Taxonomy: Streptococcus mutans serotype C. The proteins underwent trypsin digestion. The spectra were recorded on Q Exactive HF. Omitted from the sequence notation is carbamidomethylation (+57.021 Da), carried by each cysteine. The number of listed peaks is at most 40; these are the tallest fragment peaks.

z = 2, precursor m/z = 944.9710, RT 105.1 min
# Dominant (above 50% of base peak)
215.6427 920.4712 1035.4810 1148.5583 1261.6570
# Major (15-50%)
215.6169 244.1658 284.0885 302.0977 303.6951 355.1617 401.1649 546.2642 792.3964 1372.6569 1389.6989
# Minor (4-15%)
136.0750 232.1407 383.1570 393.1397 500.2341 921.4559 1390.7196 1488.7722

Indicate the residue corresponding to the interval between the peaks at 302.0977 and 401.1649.
The difference is 99.0672, which corresponds to valine (V), residue mass 99.0684.

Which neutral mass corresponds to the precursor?
With 1.00728 as the proton mass, (m/z − 1.00728) × 2 = 1887.927 Da.

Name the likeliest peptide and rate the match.
EGDVVQIIDGAFVGQEGR
Match probability: 0.99
Not ruled out: -

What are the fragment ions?
232.1407,y2
284.0885,b3-H2O
302.0977,b3
383.1570,b4-H2O
401.1649,b4
500.2341,b5
546.2642,y5
792.3964,y7
920.4712,y9
1035.4810,y10
1148.5583,y11
1261.6570,y12
1389.6989,y13
1488.7722,y14

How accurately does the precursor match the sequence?
The theoretical m/z is 944.9736, which gives an error of -2.8 ppm.

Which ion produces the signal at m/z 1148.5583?
The ion at m/z 1148.5583 is y11, corresponding to the last 11 residues (IDGAFVGQEGR), charge 1+.